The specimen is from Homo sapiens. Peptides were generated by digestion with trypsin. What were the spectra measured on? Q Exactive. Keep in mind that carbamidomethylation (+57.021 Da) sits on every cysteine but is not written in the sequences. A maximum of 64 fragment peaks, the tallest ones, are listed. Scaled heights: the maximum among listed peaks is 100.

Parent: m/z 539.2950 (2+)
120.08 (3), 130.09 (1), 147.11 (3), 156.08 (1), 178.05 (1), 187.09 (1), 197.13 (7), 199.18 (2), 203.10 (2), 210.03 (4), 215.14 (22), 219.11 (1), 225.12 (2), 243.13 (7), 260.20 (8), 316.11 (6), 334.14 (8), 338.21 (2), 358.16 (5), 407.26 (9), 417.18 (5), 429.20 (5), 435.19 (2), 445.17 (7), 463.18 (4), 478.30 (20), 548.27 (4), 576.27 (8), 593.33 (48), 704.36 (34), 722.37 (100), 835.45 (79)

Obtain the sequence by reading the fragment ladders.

The precursor at m/z 539.2950, charge 2+, has a neutral mass of 1076.575 Da.

We read the y series from the C-terminus, starting from water plus a proton (19.018):
y1 147.11: +128.09 = K
y2 260.20: +113.09 = L/I
y3 407.26: +147.06 = F
y4 478.30: +71.04 = A
y5 593.33: +115.03 = D
y6 722.37: +129.04 = E
y7 835.45: +113.08 = L/I
From: last y ion; to: whole peptide (MH+); difference: 242.13 = a gap that fits E + L/I, or K + N (order open)

That gives {242.13}LEDAFLK; these steps do not settle the rest. L = Leu or Ile.

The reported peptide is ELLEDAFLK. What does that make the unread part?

The gap of 242.13 is EL, calculated 242.127.
Calculated mass 1076.575 Da; observed 1076.575 Da.

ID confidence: 99%
Labelled peaks:
147.11: y1
260.20: y2
407.26: y3
478.30: y4
593.33: y5
722.37: y6
835.45: y7
243.13: b2
130.09: y1-NH3
704.36: y6-H2O
225.12: b2-H2O
338.21: b3-H2O
215.14: a2
219.11: internal AF
316.11: internal EDA
334.14: internal DAF
358.16: internal LED
429.20: internal LEDA
463.18: internal EDAF
120.08: imm F